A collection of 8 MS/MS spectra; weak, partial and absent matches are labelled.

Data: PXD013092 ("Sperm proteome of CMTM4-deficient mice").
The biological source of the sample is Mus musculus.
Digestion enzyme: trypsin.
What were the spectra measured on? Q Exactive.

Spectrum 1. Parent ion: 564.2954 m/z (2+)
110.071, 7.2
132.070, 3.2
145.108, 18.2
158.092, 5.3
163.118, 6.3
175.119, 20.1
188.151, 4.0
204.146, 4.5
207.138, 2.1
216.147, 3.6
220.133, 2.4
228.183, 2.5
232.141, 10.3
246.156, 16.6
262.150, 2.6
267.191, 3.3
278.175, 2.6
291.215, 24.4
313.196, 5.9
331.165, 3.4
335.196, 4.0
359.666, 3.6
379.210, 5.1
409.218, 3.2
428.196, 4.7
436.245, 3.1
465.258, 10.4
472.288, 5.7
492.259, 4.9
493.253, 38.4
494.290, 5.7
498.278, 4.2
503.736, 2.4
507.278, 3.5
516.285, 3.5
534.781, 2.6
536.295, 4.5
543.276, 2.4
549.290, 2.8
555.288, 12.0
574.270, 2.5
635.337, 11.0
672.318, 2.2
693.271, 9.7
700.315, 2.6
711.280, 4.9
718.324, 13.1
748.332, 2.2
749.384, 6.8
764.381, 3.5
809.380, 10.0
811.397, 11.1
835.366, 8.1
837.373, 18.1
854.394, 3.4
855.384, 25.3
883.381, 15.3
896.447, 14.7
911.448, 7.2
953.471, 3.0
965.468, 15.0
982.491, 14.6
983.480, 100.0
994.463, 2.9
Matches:
  [iTRAQ4plex]-AFEHSVHR picked at isotope +1, 75%
Annotated peaks: y1 (175.119), y4 (498.278), y5 (635.337), y6 (764.381), y7 (911.448), b1 (216.147), b3 (492.259), y1-NH3 (158.092), a1 (188.151), precursor-NH3++ (555.288), imm H (110.071), intact tag (145.108)

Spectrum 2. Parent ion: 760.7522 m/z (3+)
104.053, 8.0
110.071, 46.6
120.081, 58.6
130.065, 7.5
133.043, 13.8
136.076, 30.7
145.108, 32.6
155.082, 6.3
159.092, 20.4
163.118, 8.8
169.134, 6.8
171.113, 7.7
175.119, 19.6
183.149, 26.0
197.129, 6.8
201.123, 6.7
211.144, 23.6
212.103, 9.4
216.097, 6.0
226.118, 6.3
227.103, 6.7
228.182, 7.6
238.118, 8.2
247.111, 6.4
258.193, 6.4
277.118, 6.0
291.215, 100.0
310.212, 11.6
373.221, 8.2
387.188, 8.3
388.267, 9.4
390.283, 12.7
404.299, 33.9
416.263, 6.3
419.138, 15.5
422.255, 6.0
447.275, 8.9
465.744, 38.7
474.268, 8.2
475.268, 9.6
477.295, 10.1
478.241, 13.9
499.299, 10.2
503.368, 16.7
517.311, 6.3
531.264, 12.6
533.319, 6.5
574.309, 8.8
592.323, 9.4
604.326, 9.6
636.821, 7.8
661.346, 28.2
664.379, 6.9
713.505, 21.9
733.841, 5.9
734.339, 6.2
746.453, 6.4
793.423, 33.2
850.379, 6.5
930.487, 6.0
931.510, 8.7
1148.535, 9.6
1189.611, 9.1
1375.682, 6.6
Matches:
  [iTRAQ4plex]-ASITFEHMFEEVPIVIK[iTRAQ4plex] picked at isotope +2, 99%
Modifications: an iTRAQ 4-plex tag on the N-terminus and an iTRAQ 4-plex tag on K17
Matched intensity: 58%
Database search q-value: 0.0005
Taxon: Mus musculus
Annotated peaks: y1 (291.215), y2 (404.299), y3 (503.368), y5 (713.505), b3 (416.263), b4 (517.311), b5 (664.379), b6 (793.423), b7 (930.487), b7++ (465.744), b8++ (531.264), b11++ (733.841), b4-H2O (499.299), a3 (388.267), VP-CO internal (169.134), PI-CO internal (183.149), VP internal (197.129), SI internal (201.123), PI internal (211.144), FE internal (277.118), VPI internal (310.212), imm M (104.053), imm H (110.071), imm F (120.081), intact tag (145.108), b11++ isotope (734.339)

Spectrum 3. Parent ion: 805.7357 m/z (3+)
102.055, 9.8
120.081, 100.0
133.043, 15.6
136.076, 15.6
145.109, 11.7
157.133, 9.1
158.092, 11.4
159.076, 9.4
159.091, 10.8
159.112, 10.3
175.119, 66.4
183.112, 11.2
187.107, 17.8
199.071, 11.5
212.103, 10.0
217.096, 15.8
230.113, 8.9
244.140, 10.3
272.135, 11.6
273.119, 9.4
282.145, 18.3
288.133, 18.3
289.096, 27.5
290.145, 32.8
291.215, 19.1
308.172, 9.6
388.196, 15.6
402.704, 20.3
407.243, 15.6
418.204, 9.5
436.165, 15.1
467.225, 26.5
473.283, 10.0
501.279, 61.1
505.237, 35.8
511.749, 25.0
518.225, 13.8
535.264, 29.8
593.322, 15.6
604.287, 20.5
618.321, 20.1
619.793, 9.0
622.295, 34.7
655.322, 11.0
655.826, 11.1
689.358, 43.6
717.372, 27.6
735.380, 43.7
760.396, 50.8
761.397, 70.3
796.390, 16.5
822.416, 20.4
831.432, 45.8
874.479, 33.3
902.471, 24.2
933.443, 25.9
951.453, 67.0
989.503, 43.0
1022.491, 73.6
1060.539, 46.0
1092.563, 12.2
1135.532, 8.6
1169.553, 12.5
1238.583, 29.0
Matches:
  [iTRAQ4plex]-NFESLSEAFSVASAAAALSQN[Deamidated]R, 98%
Modifications: an iTRAQ 4-plex tag on the N-terminus and deamidation on N21
Matched intensity: 63%
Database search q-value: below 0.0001
Taxon: Mus musculus
Annotated peaks: y1 (175.119), y2 (290.145), y3 (418.204), y4 (505.237), y5 (618.321), y6 (689.358), y7 (760.396), y8 (831.432), y9 (902.471), y10 (989.503), y11 (1060.539), b3 (535.264), b4 (622.295), b5 (735.380), b6 (822.416), b7 (951.453), b8 (1022.491), b9 (1169.553), y1-NH3 (158.092), y2-H2O (272.135), y2-NH3 (273.119), b4-H2O (604.287), b5-H2O (717.372), b7-H2O (933.443), b10-H2O (1238.583), AS internal (159.076), SV-CO internal (159.112), SV internal (187.107), ASA-H2O internal (212.103), ASA internal (230.113), imm E (102.055), imm F (120.081), intact tag (145.109)

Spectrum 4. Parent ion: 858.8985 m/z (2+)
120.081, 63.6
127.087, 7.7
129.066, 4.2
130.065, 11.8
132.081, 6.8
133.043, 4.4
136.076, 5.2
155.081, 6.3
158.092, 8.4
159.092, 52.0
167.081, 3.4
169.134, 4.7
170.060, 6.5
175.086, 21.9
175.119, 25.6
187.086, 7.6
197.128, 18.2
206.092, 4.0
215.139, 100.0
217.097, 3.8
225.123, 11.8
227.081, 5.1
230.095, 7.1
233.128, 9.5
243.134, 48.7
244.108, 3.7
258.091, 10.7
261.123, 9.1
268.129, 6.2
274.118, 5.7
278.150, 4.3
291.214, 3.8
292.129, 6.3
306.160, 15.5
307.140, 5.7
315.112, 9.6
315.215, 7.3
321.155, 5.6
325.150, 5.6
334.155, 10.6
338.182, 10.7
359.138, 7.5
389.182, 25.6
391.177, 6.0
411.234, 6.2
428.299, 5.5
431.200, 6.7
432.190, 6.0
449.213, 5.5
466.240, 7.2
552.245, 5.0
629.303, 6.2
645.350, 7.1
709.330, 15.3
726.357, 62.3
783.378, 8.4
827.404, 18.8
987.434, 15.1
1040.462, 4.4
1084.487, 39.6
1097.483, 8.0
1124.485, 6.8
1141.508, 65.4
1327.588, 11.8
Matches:
  EIFWGPC[Carbamidomethyl]TPYQYR, 99%
Modifications: carbamidomethylation on C7
Matched intensity: 79%
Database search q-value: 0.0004
Taxon: Mus musculus
Annotated peaks: y1 (175.119), y2 (338.182), y3 (466.240), y4 (629.303), y5 (726.357), y6 (827.404), y7 (987.434), y8 (1084.487), y9 (1141.508), y10 (1327.588), b2 (243.134), y1-NH3 (158.092), y2-NH3 (321.155), y3-NH3 (449.213), y5-NH3 (709.330), y9-NH3 (1124.485), b2-H2O (225.123), a2 (215.139), GP-CO internal (127.087), GP internal (155.081), PC[Carbamidomethyl]-CO internal (230.095), PY-CO internal (233.128), WG internal (244.108), PC[Carbamidomethyl] internal (258.091), PY internal (261.123), YQ internal (292.129), FW-CO internal (306.160), GPC[Carbamidomethyl] internal (315.112), FW internal (334.155), PC[Carbamidomethyl]T internal (359.138), PYQ internal (389.182), FWG internal (391.177), PYQY internal (552.245), imm F (120.081), imm C(cam) (133.043), imm Y (136.076), imm W (159.092)

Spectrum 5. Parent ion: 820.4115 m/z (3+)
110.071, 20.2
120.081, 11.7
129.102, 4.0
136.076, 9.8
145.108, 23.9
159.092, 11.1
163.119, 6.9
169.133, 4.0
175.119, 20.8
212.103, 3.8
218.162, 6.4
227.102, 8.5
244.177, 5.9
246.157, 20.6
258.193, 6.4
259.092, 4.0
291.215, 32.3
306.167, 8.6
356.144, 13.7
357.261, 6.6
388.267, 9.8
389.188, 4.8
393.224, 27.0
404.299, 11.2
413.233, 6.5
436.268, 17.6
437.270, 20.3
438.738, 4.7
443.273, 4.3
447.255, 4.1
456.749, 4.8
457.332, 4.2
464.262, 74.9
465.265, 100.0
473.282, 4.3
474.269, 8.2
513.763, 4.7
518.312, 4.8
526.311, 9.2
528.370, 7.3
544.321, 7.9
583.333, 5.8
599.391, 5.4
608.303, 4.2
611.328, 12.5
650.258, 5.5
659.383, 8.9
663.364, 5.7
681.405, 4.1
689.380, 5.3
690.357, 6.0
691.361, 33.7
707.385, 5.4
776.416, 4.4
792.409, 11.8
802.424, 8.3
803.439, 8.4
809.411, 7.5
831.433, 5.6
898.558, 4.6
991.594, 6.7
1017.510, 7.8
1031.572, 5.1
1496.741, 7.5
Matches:
  [iTRAQ4plex]-VTEHLTSC[Carbamidomethyl]IQQWGDSVLGQR picked at isotope +1, 90%
Modifications: an iTRAQ 4-plex tag on the N-terminus and carbamidomethylation on C8
Matched intensity: 21%
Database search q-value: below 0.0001
Taxon: Mus musculus
Annotated peaks: y1 (175.119), y4 (473.282), y6 (659.383), y8 (831.433), y9 (1017.510), b1 (244.177), b3 (474.269), b4 (611.328), b4++ (306.167), b6++ (413.233), b7++ (456.749), a4 (583.333), imm H (110.071), imm W (159.092), intact tag (145.108)

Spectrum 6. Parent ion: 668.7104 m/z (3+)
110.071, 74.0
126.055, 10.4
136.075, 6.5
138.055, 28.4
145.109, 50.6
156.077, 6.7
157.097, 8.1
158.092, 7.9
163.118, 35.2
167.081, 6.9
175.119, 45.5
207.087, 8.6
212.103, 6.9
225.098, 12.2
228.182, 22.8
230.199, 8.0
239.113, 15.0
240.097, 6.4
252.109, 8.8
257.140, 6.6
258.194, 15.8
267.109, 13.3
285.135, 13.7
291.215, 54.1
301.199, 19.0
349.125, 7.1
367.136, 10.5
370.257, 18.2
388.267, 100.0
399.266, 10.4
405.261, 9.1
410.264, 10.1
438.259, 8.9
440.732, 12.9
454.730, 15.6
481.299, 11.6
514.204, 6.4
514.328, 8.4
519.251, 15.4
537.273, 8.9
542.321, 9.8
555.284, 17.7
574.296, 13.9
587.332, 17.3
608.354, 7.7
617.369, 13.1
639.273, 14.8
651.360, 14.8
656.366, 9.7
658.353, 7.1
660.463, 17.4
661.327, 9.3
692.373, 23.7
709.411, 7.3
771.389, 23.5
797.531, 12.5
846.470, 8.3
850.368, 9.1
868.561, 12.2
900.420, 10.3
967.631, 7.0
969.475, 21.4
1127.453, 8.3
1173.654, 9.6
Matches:
  [iTRAQ4plex]-LFHNN[Deamidated]HEVAHK[iTRAQ4plex]PK[iTRAQ4plex], 95%
Modifications: an iTRAQ 4-plex tag on the N-terminus, deamidation on N5, an iTRAQ 4-plex tag on K11 and an iTRAQ 4-plex tag on K13
Matched intensity: 55%
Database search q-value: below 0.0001
Taxon: Mus musculus
Annotated peaks: y1 (291.215), y2 (388.267), y3 (660.463), y4 (797.531), y4++ (399.266), y5 (868.561), y6 (967.631), y8++ (617.369), b1 (258.194), b2 (405.261), b3 (542.321), b4 (656.366), b5 (771.389), b6++ (454.730), b7++ (519.251), y2-H2O (370.257), a1 (230.199), a3 (514.328), HE-CO internal (239.113), HN internal (252.109), FH-CO internal (257.140), HE internal (267.109), FH internal (285.135), HNN[Deamidated] internal (367.136), HK[iTRAQ4plex] internal (410.264), AHK[iTRAQ4plex] internal (481.299), FHNN[Deamidated] internal (514.204), imm H (110.071), intact tag (145.109)

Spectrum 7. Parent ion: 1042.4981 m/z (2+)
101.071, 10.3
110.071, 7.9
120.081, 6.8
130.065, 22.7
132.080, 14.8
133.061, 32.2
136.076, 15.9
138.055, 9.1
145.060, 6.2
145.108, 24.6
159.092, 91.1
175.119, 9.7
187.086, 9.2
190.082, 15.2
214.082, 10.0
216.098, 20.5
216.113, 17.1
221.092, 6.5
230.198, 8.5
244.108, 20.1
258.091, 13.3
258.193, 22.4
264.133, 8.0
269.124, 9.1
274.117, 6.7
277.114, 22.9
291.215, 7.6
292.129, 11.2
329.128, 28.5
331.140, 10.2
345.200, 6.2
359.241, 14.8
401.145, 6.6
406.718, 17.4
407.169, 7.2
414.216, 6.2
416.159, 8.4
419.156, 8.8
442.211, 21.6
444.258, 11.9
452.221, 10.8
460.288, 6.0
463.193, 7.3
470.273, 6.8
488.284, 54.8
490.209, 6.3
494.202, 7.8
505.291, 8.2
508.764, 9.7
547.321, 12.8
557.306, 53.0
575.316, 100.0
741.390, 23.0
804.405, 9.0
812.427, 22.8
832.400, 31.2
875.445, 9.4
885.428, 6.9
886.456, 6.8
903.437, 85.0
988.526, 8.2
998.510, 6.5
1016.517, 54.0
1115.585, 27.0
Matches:
  [iTRAQ4plex]-LTESPC[Carbamidomethyl]ALVASQYGWSGN, 99%
Modifications: an iTRAQ 4-plex tag on the N-terminus and carbamidomethylation on C6
Matched intensity: 79%
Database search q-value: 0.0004
Taxon: Mus musculus
Annotated peaks: y1 (133.061), y2 (190.082), y3 (277.114), y4 (463.193), b1 (258.193), b2 (359.241), b3 (488.284), b4 (575.316), b6 (832.400), b7 (903.437), b8 (1016.517), b9 (1115.585), b3-H2O (470.273), b4-H2O (557.306), b7-H2O (885.428), b8-H2O (998.510), a1 (230.198), a3 (460.288), a4 (547.321), a6 (804.405), a7 (875.445), a8 (988.526), SG internal (145.060), SQ internal (216.098), GW-CO internal (216.113), YG internal (221.092), GW internal (244.108), PC[Carbamidomethyl] internal (258.091), QY-CO internal (264.133), WS internal (274.117), QY internal (292.129), PC[Carbamidomethyl]A internal (329.128), GWS internal (331.140), YGW internal (407.169), SPC[Carbamidomethyl]A internal (416.159), PC[Carbamidomethyl]AL internal (442.211), YGWS internal (494.202), imm Q (101.071), imm Y (136.076), imm W (159.092), intact tag (145.108)

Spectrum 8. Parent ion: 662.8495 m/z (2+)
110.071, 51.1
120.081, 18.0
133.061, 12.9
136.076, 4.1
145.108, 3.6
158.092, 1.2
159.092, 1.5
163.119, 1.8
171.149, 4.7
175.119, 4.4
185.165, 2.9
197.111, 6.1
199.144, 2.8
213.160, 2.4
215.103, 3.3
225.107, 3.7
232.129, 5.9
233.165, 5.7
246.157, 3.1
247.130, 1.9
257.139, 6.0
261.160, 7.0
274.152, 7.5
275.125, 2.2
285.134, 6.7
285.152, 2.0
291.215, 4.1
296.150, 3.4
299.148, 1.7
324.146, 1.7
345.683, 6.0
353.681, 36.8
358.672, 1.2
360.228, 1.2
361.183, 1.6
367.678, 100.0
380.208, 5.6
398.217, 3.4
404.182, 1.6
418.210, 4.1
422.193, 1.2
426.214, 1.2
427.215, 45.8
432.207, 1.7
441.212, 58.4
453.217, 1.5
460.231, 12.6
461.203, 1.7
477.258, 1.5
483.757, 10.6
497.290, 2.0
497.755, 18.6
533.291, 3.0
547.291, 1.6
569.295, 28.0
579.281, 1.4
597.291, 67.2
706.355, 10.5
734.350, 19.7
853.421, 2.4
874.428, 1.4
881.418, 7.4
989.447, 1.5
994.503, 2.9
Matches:
  [iTRAQ4plex]-EWHHFLVVN, 99%
Modifications: an iTRAQ 4-plex tag on the N-terminus
Matched intensity: 77%
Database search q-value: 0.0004
Annotated peaks: y1 (133.061), y2 (232.129), b1 (274.152), b2 (460.231), b3 (597.291), b4 (734.350), b4++ (367.678), b5 (881.418), b5++ (441.212), b6 (994.503), b6++ (497.755), b7++ (547.291), y2-NH3 (215.103), b3-H2O (579.281), b4-H2O++ (358.672), b5-H2O++ (432.207), a1 (246.157), a3 (569.295), a4 (706.355), a5 (853.421), VV-CO internal (171.149), LV-CO internal (185.165), VV internal (199.144), LV internal (213.160), FL-CO internal (233.165), HH-CO internal (247.130), HF-CO internal (257.139), FL internal (261.160), HH internal (275.125), HF internal (285.134), WH-CO internal (296.150), WH internal (324.146), FLV internal (360.228), HFL internal (398.217), HHF internal (422.193), WHH internal (461.203), HFLV internal (497.290), imm H (110.071), imm F (120.081), imm W (159.092), intact tag (145.108)